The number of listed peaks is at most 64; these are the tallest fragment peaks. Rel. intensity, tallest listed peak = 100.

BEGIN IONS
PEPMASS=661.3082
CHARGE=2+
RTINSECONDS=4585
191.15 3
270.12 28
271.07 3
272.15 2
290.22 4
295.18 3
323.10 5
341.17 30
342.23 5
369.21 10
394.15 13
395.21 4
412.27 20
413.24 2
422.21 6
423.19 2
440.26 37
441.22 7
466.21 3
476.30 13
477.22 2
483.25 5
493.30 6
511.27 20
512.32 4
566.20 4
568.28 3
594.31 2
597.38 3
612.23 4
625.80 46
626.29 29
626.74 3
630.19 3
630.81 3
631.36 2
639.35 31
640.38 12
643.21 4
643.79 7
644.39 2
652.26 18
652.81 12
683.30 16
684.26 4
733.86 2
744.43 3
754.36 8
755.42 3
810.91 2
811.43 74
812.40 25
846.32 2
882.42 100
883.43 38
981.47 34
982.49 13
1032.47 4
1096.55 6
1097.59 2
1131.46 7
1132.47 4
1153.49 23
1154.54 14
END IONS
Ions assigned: no assignments
Sequence: no reliable match
Precursor neutral mass: 1320.602 Da

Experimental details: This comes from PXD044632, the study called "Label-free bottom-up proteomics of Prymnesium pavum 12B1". Origin (species): Prymnesium parvum. Sample conditions: strain: 12B1; material: lyophilized cell pellet; extract: tryptic peptides (urea/SDS lysate). The peptides come from proteins digested with trypsin. The spectra come from Orbitrap Fusion, and fragmentation was by CID. Fragment masses are of low resolution, good to about 0.5 m/z.